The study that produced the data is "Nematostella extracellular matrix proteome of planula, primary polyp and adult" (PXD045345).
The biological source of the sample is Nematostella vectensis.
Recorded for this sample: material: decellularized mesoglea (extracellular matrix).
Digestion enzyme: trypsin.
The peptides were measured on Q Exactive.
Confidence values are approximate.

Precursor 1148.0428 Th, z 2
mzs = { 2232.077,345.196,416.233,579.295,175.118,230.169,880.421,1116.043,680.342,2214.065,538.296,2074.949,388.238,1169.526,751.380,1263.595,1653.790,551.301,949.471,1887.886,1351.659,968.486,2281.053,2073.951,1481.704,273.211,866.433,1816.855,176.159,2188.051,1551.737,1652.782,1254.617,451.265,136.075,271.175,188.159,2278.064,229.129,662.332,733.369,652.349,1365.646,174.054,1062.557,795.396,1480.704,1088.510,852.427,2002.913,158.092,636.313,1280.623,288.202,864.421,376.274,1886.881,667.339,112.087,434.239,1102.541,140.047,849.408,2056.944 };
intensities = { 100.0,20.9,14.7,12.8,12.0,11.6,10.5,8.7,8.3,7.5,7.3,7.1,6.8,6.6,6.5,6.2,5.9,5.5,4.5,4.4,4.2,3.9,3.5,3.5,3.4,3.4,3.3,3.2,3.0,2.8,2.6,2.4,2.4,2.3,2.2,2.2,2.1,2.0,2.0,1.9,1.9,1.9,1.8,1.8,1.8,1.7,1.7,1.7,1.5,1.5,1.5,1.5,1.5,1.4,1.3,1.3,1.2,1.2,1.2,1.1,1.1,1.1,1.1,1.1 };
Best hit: [TMT6plex]-DAYTAEAW[Dioxidation]IM[Oxidation]AQESYLR 0.90
Mods: a TMT 6/10/11-plex tag on the N-terminus, dioxidation on W8 and oxidation on M10
Elemental formula: C98[13C]4H152N23[15N]O34S
Precursor error: -0.8 ppm
Matched intensity: 50%
Cleavages seen: 14 of 16
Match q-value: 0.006
Protein match: Spectrin beta chain (NEMVEDRAFT_v1g165235, A7S1C0)
Organism: Nematostella vectensis
Peak identities: 112.087 imm R-NH3 | 136.075 imm Y | 158.092 y1-NH3 | 175.118 y1 | 230.169 intact tag | 271.175 y2-NH3 | 288.202 y2 | 345.196 b1 | 388.238 a2 | 416.233 b2 | 434.239 y3-NH3 | 451.265 y3 | 538.296 y4 | 551.301 a3 | 579.295 b3 | 652.349 a4 | 662.332 b4-H2O | 667.339 y5 | 680.342 b4 | 733.369 b5-H2O | 751.380 b5 | 795.396 y6 | 849.408 y7-NH3 | 852.427 a6 | 866.433 y7 | 880.421 b6 | 949.471 y8-CH4SO | 1062.557 y9-CH4SO | 1116.043 precursor-CH4SO^2 | 1169.526 b8 | 1280.623 y10-CH4SO | 1351.659 y11-CH4SO | 1365.646 b10-CH4SO | 1480.704 y12-CH4SO | 1551.737 y13-CH4SO | 1652.782 y14-CH4SO | 1886.881 y16-CH4SO